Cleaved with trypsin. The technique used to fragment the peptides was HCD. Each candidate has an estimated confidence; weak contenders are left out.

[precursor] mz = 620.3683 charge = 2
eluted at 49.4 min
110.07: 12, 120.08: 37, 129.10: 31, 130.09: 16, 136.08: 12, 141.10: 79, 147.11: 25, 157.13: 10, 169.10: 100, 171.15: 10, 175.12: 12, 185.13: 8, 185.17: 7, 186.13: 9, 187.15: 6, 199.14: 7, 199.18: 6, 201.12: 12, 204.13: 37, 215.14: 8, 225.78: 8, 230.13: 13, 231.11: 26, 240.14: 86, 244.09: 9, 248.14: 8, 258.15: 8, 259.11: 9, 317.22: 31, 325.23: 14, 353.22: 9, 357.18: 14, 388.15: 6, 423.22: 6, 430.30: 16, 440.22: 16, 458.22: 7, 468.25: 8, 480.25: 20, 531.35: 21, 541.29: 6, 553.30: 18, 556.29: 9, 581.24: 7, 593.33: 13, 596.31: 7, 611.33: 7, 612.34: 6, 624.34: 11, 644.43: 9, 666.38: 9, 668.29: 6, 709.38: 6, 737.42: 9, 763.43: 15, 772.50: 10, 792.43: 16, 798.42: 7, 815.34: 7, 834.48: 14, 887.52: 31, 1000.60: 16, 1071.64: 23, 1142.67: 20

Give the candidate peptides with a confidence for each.
PAAIDQLTILGK (prob. 99%)

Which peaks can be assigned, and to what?
y1-H2O = 129.10 | y1-NH3 = 130.09 | a2 = 141.10 | y1 = 147.11 | internal-AI-CO = 157.13 | b2 = 169.10 | internal-AI = 185.13 | y2-H2O = 186.13 | internal-LT-CO = 187.15 | y2 = 204.13 | internal-LT = 215.14 | b3 = 240.14 | internal-DQ = 244.09 | y3 = 317.22 | a4 = 325.23 | b4 = 353.22 | internal-IDQ = 357.18 | y4 = 430.30 | internal-DQLT = 458.22 | b5 = 468.25 | y5 = 531.35 | b6 = 596.31 | y6 = 644.43 | b7 = 709.38 | y7 = 772.50 | b8-H2O = 792.43 | y8 = 887.52 | y9 = 1000.60 | y10 = 1071.64 | y11 = 1142.67

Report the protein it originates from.
signal-recognition-particle GTPase (CFC21_057130, A0A9R1GKK9), residues 214 to 225; the same sequence is also encoded elsewhere (other genes: 2).

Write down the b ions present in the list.
b2, b3, b4, b5, b6 and b7.

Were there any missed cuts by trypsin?
None present.